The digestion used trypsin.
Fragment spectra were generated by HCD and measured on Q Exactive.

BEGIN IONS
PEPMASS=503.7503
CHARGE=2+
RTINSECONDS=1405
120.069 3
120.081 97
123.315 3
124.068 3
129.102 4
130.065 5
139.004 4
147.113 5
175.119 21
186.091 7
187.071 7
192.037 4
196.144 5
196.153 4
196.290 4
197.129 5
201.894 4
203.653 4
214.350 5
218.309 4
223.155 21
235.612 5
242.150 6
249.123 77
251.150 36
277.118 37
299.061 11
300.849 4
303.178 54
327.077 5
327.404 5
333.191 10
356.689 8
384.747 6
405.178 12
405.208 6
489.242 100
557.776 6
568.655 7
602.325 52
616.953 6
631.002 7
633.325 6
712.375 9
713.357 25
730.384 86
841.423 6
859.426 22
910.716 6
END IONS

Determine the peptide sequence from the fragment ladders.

The precursor at m/z 503.7503 with charge 2+ has a neutral mass of 1005.486 Da.

In the y series, reading runs from the C-terminus and begins at water plus a proton (19.018):
y1 175.119: +156.101 = R
y2 303.178: +128.059 = Q
y(n) 489.242: +186.064 = a mass that would fit W, or A + D, or E + G
y(n) 602.325: +113.083 = L/I
y(n) 730.384: +128.059 = Q
y(n) 859.426: +129.042 = E
Subtract the last y ion from the whole peptide (MH+): 147.07 = F

b series, reading in from the N-terminus, initial value a proton (1.007):
b2 277.118: +276.111 = a mass that would fit E + F
b3 405.178: +128.060 = Q

Partial sequence: FEQL<186.064>QR. Leu and Ile weigh the same, so both are written L.

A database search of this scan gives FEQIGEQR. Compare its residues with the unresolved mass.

Gap 186.064 -> GE (186.064)
Whole peptide: calculated 1005.488 Da, measured 1005.486.

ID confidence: almost certain, 99%
Assignments: 120.081: immonium F | 175.119: y1 | 187.071: internal GE | 242.150: internal QI | 249.123: a2 | 277.118: b2 | 303.178: y2 | 356.689: y6-H2O 2+ | 405.178: b3 | 489.242: y4 | 602.325: y5 | 712.375: y6-H2O | 713.357: y6-NH3 | 730.384: y6 | 841.423: y7-H2O | 859.426: y7